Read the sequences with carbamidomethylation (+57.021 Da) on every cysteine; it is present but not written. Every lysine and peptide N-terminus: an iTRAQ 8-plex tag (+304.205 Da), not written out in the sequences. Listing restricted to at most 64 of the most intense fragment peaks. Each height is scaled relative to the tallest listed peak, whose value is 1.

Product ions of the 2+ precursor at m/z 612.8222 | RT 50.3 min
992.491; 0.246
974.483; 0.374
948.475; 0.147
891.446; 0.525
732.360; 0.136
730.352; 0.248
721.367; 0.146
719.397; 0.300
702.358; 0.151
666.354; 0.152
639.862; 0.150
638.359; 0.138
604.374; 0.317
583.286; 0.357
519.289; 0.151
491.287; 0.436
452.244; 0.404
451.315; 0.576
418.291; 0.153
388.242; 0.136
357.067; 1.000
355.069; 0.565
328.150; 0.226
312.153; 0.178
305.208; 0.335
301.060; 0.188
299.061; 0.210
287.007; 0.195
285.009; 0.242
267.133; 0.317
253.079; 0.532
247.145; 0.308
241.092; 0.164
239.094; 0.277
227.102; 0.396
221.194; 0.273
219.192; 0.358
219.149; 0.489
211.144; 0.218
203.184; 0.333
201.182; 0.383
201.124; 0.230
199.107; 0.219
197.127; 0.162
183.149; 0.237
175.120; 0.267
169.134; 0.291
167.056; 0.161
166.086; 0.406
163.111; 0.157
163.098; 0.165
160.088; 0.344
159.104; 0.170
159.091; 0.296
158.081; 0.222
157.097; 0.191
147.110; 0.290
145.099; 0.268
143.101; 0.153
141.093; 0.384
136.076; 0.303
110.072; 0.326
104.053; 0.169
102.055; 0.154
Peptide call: WLDGDTIT
Confidence: weak
Peak annotations:
b(1)	491.287
b(2)	604.374
b(3)	719.397
b(5)	891.446
b(6)	992.491
y(1)-H2O	102.055
b(6)-H2O	974.483
immonium W	159.091
intact tag	305.208

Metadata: The biological material was derived from Penaeus vannamei. Sample details: material: hepatopancreas; treatment: white spot syndrome virus infection; time: 12 h post infection. Protease for the digest: trypsin. Instrument | Q Exactive HF.